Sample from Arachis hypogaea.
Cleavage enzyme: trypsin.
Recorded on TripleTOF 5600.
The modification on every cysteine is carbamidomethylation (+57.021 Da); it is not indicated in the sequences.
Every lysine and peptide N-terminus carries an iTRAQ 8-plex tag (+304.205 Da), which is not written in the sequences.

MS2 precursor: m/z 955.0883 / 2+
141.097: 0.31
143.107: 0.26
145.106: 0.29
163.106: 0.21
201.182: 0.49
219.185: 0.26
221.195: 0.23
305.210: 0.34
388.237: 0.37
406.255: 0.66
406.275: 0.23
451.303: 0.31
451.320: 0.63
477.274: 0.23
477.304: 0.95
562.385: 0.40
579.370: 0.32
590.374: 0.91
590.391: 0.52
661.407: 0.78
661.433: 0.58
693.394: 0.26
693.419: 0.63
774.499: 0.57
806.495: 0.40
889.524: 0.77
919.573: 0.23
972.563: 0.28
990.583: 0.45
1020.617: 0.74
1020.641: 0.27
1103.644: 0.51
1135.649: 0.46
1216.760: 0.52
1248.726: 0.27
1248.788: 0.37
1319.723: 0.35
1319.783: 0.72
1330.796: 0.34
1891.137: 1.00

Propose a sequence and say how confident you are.
#1 TAIAIDTILNQK - 99%

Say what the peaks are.
cleaved tag at 305.21 | b1 at 406.26 | y1 at 451.32 | b2 at 477.30 | a3 at 562.39 | y2 at 579.37 | b3 at 590.37 | b4 at 661.41 | y3 at 693.42 | b5 at 774.50 | y4 at 806.50 | b6 at 889.52 | y5 at 919.57 | b7-H2O at 972.56 | b7 at 990.58 | y6 at 1020.64 | b8 at 1103.64 | y7 at 1135.65 | b9 at 1216.76 | y8 at 1248.73 | y9 at 1319.78 | b10 at 1330.80

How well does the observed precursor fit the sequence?
The theoretical m/z is 955.0825, which gives an error of +6.0 ppm.

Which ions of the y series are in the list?
y1, y2, y3, y4, y5, y6, y7, y8 and y9.

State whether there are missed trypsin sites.
No, none.